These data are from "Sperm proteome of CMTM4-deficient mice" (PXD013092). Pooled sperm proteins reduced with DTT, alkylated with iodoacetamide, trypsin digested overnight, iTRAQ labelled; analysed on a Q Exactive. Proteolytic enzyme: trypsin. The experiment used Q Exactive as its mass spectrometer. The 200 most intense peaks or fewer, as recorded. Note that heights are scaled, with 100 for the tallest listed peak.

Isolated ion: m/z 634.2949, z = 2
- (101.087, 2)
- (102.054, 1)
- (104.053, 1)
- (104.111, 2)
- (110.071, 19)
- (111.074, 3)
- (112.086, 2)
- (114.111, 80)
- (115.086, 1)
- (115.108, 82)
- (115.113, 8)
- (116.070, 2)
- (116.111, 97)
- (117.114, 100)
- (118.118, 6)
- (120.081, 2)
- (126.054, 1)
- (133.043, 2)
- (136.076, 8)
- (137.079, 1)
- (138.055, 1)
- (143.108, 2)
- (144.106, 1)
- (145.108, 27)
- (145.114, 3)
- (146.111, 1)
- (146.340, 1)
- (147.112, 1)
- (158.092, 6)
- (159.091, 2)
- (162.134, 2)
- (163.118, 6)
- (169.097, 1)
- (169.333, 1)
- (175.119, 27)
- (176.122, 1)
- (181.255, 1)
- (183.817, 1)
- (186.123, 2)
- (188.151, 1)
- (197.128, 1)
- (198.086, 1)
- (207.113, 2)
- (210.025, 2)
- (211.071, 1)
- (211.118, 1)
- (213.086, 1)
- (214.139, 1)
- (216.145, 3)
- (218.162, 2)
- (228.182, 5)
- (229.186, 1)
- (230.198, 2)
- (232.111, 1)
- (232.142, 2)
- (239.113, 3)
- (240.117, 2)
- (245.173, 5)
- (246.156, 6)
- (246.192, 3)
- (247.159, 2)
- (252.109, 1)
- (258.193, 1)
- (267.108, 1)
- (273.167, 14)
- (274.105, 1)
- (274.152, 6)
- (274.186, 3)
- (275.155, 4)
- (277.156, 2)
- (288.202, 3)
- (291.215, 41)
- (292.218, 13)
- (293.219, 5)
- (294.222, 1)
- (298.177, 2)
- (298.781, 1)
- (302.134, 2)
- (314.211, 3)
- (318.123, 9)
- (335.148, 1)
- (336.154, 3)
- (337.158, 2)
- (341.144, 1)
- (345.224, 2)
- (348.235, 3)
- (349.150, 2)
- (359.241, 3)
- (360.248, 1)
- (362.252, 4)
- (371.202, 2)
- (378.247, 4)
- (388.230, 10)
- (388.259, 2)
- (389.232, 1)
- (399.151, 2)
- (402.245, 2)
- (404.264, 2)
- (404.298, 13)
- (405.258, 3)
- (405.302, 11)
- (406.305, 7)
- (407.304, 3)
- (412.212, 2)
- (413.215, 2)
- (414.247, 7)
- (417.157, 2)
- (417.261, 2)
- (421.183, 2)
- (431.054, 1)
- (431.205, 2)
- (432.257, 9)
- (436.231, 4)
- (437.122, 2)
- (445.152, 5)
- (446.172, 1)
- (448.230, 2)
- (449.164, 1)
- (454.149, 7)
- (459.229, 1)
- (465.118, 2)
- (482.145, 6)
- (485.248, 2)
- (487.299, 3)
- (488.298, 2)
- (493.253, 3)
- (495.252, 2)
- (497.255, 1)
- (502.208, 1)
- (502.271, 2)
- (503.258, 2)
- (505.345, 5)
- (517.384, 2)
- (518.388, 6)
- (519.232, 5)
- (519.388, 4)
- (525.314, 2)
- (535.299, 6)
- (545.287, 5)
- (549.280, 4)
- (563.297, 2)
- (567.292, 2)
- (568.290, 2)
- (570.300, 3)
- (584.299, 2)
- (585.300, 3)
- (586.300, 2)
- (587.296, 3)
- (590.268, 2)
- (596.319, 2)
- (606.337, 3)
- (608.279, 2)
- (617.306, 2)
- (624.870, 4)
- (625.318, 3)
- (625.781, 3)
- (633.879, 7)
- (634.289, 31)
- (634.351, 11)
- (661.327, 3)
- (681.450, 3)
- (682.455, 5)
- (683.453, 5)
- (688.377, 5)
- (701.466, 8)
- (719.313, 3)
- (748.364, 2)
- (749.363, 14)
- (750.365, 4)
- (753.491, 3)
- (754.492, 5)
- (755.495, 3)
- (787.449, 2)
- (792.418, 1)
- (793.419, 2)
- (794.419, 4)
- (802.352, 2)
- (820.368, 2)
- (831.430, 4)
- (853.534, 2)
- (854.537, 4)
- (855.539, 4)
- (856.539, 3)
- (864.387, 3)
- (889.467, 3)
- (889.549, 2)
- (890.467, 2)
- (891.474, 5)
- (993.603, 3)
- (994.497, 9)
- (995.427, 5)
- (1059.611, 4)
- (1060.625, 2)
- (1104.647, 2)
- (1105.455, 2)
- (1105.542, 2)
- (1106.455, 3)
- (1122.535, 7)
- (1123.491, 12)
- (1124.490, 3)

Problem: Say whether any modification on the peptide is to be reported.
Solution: Yes. What should be reported: an iTRAQ 4-plex tag on the N-terminus and carbamidomethylation on C8.

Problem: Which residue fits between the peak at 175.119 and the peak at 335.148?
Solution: The difference is 160.029, which corresponds to cysteine (C) with carbamidomethylation, residue mass 160.031.

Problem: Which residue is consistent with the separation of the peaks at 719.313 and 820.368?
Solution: The distance between the peaks is 101.055, which fits the residue mass of threonine (T), 101.048.

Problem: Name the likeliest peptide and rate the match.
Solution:
1. [iTRAQ4plex]-QMDAETLC[Carbamidomethyl]R: firm, 99%

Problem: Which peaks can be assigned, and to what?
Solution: y1 = 175.119 | y2 = 335.148 | y3 = 448.230 | y4 = 549.280 | y6 = 749.363 | y7 = 864.387 | y8 = 995.427 | b1 = 273.167 | b3 = 519.232 | b4 = 590.268 | b5 = 719.313 | b6 = 820.368 | y1-NH3 = 158.092 | y2-NH3 = 318.123 | y3-NH3 = 431.205 | b3-NH3 = 502.208 | b6-H2O = 802.352 | a1 = 245.173 | p-NH3²⁺ = 625.781 | int. AET = 302.134 | imm. E = 102.054 | imm. M = 104.053 | imm. R-NH3 = 112.086 | imm. C(cam) = 133.043 | intact tag = 145.108 | reporter = 114.111 | reporter = 115.108 | reporter = 115.113 | reporter = 116.111 | reporter = 117.114 | reporter+i = 118.118 | intact tag+i = 146.111 | y1+i = 176.122 | y6+i = 750.365

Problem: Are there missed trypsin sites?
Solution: There are none.

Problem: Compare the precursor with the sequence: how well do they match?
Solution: The deviation from the calculated m/z of 634.2982 is -5.2 ppm.